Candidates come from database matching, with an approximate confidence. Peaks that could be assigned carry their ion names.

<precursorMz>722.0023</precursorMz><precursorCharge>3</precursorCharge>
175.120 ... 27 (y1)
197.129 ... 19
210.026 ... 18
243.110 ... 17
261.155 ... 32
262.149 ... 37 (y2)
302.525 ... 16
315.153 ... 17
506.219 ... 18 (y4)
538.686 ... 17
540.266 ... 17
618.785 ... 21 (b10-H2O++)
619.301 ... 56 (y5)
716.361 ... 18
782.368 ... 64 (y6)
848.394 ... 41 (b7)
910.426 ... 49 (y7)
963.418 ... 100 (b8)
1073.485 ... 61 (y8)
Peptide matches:
* RLEGYNDDKYQYLDESR (confidence 0.99)
Modifications: none; Elemental formula: C93H138N26O34; Theoretical neutral mass: 2162.9869 Da; Mass error: -0.8 ppm; Intensity explained: 73%; Cleavages seen: 9 of 16; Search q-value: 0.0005; From protein: DUF5683 domain-containing protein (SAMN05444388_103187, A0A1M7DNT5); Protein positions: 100-116; Neutral mass: 2162.985 Da; Residues whose order the peaks leave open: R1-D7, D14-E15

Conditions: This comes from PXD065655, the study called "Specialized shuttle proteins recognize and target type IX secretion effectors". Sample from Flavobacterium johnsoniae. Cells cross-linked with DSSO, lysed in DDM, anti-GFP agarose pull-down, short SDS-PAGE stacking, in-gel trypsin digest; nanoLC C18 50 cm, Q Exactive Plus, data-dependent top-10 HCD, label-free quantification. Digestion: trypsin. Analysis was carried out on Q Exactive Plus. Where isotope peaks gave a fragment's charge, it was converted to its singly charged m/z.